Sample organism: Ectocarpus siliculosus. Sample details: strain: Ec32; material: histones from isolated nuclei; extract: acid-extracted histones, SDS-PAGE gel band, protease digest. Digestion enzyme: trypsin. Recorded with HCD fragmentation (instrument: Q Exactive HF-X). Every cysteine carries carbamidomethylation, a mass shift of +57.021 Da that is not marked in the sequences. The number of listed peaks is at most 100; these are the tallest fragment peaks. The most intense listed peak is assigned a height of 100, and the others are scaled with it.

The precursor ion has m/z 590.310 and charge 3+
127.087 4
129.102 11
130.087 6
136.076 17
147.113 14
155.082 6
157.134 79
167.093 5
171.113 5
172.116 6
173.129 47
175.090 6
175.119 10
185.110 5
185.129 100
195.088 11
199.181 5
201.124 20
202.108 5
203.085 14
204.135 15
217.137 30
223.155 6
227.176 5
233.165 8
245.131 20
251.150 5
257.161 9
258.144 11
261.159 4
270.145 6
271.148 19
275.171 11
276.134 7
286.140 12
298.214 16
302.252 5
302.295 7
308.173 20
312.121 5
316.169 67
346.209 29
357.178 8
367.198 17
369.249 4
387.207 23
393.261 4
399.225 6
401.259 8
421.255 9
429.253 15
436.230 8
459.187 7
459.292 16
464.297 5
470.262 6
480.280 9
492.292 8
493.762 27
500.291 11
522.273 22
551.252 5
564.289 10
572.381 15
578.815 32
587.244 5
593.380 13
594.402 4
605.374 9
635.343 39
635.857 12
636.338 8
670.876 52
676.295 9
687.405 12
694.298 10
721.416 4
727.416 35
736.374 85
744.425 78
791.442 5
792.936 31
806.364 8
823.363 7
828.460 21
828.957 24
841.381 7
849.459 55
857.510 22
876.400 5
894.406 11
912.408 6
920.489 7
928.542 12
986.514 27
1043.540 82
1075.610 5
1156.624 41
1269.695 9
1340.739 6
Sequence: SLTSM[+15.9949]TGFALGDLLAQK
Reliability: almost certain, 99%
Could also be: none found
Mods: oxidation on M5
Intensity explained: 24%
Cleavages seen: 11 of 16
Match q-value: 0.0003
Observed mass: 1767.908 Da
Order not fixed by the main ion series: S1-L2, T3-G7
Ion assignments: 744.43 is y7 | 173.13 is a2 | 346.21 is y3 | 857.51 is y8 | 201.12 is b2 | 459.29 is y4 | 298.21 is int(LLA) | 572.38 is y5 | 429.25 is y8 2+ | 147.11 is y1 | 687.41 is y6 | 928.54 is y9 | 286.14 is int(LGD) | 275.17 is y2 | 258.14 is y2-NH3 | 894.41 is b9-H2O | 129.10 is y1-H2O | 676.30 is b7-H2O | 257.16 is y2-H2O | 357.18 is int(ALGD) | 823.36 is b8-H2O | 276.13 is int(GFA) | 841.38 is b8 | 399.23 is int(LGDL) | 130.09 is y1-NH3 | 912.41 is b9 | 1075.61 is y10
Apparently also in the isolation window: IAMLAILGHITAQNFR, charge 3, m/z 590.33; its peaks: 175.12 is y1 | 185.13 is b2 | 316.17 is b3 | 436.23 is y3 | 500.29 is b5 | 564.29 is y4 | 736.37 is y6 | 849.46 is y7 | 986.51 is y8 | 1043.54 is y9 | 1156.62 is y10 | 1340.74 is y12